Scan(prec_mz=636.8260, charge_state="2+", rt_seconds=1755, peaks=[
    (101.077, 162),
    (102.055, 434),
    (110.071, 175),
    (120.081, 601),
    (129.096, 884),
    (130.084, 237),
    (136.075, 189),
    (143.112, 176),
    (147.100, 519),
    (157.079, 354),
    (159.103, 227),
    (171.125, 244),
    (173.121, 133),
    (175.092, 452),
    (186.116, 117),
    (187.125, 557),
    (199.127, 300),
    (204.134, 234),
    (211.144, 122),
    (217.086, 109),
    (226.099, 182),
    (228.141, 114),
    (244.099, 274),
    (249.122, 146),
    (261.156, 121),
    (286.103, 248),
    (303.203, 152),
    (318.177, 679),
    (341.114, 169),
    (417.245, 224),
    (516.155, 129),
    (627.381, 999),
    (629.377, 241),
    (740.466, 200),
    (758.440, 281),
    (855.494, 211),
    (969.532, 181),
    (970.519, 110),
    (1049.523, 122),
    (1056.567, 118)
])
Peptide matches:
  SSENDLPLVGNK (very strong, 98%)
PTMs: none; Elemental formula: C53H89N15O21; Theoretical neutral mass: 1271.6357 Da; Precursor mass error: +1.3 ppm; Cleavages seen: 7 of 11; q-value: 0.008; Measured neutral mass: 1271.637 Da
Interpreted peaks: 102.055 -> immonium E | 130.084 -> y1-NH3+ | 261.156 -> y2+ | 286.103 -> b3-H2O+ | 318.177 -> y3+ | 417.245 -> y4+ | 516.155 -> b5-NH3+ | 627.381 -> y6+ | 740.466 -> y7+ | 855.494 -> y8+ | 969.532 -> y9+

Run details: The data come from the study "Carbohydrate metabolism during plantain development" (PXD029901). Organism(s): Musa AAB Group. Experimental condition: material: fruit pulp; extract: phenol extraction, ammonium acetate precipitation, tryptic digest. Protease for the digest: trypsin. Data acquired on Q Exactive.